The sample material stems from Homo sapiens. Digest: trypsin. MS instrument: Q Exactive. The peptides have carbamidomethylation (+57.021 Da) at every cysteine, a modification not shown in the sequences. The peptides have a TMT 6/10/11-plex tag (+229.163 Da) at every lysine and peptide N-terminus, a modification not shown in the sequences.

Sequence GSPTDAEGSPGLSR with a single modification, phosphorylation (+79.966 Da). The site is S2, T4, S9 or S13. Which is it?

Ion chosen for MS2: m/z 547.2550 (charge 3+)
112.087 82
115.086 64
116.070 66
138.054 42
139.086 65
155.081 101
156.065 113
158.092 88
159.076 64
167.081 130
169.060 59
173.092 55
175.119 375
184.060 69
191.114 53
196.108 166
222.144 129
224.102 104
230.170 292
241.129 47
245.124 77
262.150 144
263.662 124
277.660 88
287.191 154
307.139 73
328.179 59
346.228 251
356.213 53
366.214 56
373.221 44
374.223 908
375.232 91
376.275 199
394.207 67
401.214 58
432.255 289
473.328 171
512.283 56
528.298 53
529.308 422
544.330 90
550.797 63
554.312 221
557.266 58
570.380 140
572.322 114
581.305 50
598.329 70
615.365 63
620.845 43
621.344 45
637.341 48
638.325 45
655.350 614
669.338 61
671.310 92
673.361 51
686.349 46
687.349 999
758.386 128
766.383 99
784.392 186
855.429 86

GSPTDAEGS[Phospho]PGLSR, modified at S9. There is a fit between y2 at 262.150, y4 at 432.255 and y5 at 529.308 and S9, and none between y2 at 262.150, y4 at 432.255 and y5 at 529.308 and S13. b4 at 572.322, b5 at 687.349 and b6 at 758.386 will fit S9 but will not fit T4. b2 at 374.223, b5 at 687.349 and b6 at 758.386 can be matched with the modification on S9, but not with it on S2.

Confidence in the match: confident
Annotated peaks: 112.087 [immonium R-17], 155.081 [internal PG], 158.092 [y1-17], 175.119 [y1], 230.170 [tag ion], 245.124 [y2-17], 262.150 [y2], 287.191 [b1], 328.179 [y7-98^2+], 346.228 [a2], 356.213 [b2-18], 374.223 [b2], 375.232 [y3], 432.255 [y4], 512.283 [y5-17], 529.308 [y5], 544.330 [a4], 554.312 [b4-18], 572.322 [b4], 598.329 [y6-98], 655.350 [y7-98], 669.338 [b5-18], 687.349 [b5], 758.386 [b6], 784.392 [y8-98], 855.429 [y9-98]